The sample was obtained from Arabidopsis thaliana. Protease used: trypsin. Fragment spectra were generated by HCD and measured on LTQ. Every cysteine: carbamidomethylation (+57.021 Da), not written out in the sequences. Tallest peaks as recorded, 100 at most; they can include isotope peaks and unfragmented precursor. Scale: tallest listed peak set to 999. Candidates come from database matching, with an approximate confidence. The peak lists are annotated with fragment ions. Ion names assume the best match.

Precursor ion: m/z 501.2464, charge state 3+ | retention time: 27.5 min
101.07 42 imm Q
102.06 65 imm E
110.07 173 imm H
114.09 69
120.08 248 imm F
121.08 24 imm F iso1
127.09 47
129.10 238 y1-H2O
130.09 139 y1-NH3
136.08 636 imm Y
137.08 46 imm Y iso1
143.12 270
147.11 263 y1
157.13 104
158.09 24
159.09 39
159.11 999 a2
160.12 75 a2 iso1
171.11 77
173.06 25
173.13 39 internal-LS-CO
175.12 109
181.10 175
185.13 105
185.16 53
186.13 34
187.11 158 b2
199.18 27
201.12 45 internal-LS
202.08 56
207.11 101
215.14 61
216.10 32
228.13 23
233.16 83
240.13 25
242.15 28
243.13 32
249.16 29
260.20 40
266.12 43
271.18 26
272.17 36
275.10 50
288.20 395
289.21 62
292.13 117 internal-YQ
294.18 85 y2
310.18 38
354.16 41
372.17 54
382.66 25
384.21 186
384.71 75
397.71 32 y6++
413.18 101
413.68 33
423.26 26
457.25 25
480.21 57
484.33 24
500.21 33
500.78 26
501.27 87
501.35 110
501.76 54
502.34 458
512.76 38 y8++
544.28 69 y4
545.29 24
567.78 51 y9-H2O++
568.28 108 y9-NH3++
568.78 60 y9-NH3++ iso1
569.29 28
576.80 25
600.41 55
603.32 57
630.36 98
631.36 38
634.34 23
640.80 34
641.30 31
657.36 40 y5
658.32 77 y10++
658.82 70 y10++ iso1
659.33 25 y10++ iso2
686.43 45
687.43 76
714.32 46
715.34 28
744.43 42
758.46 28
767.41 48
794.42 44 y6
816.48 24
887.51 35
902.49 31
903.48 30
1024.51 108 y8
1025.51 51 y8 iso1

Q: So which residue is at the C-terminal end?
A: K, lysine.

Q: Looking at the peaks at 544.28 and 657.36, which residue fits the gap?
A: That is a gap of 113.08, so it matches leucine or isoleucine (L/I) (residue mass 113.08).

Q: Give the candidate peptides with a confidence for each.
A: SVYQTEHLSYFK (confidence 99%)